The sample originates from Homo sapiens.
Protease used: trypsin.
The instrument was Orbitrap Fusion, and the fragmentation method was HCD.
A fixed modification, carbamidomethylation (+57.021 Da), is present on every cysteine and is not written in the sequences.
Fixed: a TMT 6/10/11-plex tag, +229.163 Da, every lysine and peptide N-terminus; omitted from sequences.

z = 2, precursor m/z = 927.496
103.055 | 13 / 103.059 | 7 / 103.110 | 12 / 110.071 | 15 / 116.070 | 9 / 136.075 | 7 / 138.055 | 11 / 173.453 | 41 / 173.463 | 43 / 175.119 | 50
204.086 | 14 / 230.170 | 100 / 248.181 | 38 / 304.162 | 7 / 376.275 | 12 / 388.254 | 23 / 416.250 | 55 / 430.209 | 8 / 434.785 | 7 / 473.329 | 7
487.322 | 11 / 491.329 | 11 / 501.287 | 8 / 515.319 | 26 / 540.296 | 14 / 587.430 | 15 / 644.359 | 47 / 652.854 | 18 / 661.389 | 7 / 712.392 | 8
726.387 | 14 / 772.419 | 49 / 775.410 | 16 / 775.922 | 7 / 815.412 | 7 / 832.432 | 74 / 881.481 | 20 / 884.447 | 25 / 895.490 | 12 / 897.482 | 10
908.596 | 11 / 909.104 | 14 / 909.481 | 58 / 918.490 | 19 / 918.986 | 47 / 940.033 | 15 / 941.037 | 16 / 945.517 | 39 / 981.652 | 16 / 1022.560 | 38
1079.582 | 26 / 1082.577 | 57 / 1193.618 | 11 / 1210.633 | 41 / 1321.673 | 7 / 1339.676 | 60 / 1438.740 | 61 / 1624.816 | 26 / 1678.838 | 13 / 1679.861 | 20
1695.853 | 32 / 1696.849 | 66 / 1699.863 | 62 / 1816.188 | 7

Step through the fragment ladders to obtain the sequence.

Charge 2+ and m/z 927.496 put the neutral mass of the precursor at 1852.977 Da.

From the C-terminus, the y series, with water plus one proton (19.018) as its origin:
y1 175.119: +156.101 = R
y2 304.162: +129.043 = E
y? 775.410: +471.248 = a gap of unknown composition
y? 832.432: +57.022 = G
y? 945.517: +113.085 = L/I
y? 1082.577: +137.060 = H
y? 1210.633: +128.056 = Q
y? 1339.676: +129.043 = E
y? 1438.740: +99.064 = V
Gap between the last y ion and the whole peptide (MH+): 415.24 = W with the terminal +229.16

From a start of one proton (1.007), the b ions read from the N-terminal end:
b1 416.250: +415.243 = W with the terminal +229.16
b2 515.319: +99.069 = V
b3 644.359: +129.040 = E
b4 772.419: +128.060 = Q
b5 909.481: +137.062 = H
b6 1022.560: +113.079 = L/I
b7 1079.582: +57.022 = G
b? 1679.861: +600.279 = a gap of unknown composition
End of the b ladder to MH+ - H2O: 156.11 = R

What the steps support is WVEQHLG[471.248 Da]ER; they leave the rest open. L stands for leucine or isoleucine, which have the same mass.

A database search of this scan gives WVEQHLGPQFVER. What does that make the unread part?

471.248: PQFV, 471.248 by calculation
The peptide's calculated mass is 1852.979 Da.

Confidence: confident
What each peak is:
ion	m/z
imm(H)	110.07
y1	175.12
tag ion	230.17
y2	304.16
a1	388.25
b1	416.25
internal GPQF	430.21
a2	487.32
b2	515.32
b7^2+	540.30
b3	644.36
b9^2+	652.85
b10^2+	726.39
b4	772.42
y6	775.41
b11^2+	775.92
y7-17	815.41
y7	832.43
a5	881.48
b5	909.48
p-18^2+	918.49
p-17^2+	918.99
y8	945.52
b6	1022.56
b7	1079.58
y9	1082.58
y10-17	1193.62
y10	1210.63
y11-18	1321.67
y11	1339.68
y12	1438.74
b12	1679.86